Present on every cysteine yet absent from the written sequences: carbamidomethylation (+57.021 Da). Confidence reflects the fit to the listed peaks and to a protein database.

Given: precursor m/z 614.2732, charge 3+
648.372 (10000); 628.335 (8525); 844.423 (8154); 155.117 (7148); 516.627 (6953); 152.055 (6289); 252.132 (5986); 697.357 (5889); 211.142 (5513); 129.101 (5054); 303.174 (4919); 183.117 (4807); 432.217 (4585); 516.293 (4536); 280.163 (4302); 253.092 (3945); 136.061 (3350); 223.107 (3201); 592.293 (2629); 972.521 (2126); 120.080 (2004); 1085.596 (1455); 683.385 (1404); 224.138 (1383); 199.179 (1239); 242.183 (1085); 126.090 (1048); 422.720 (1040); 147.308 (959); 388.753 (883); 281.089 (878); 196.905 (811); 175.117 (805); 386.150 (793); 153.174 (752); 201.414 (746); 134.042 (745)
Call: S(+79.97)LS(+79.97)PLIKFS(+79.97)PVEQR
Reliability: very high
Modifications: phosphorylation on S1, phosphorylation on S3 and phosphorylation on S9; Monoisotopic mass: 1839.7974 Da; Error: +0.2 ppm; Explained intensity: 50%; Bonds covered: 7 of 13; Protein: HAUS augmin-like complex subunit 6 (HAUS6, Q7Z4H7); Taxon: Homo sapiens; Residues the ladder does not order: S1-L2, P4-L5, I6-S9, P10-V11
Peak annotations:
175.117	y1
303.174	y2
432.217	y3
628.335	y5
592.293	y9++
697.357	y11++
281.089	b2
844.423	y7-H3PO4
422.720	y7-H3PO4++
972.521	y8-H3PO4
1085.596	y9-H3PO4
648.372	y11-H3PO4++
253.092	a2
211.142	internal-PL
242.183	internal-IK
120.080	immonium F

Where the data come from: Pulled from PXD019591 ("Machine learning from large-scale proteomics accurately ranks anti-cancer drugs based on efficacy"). Material from Homo sapiens was analysed. Recorded for this sample: material: cancer cell line. The proteins were cleaved with trypsin. Which instrument? Q Exactive Plus.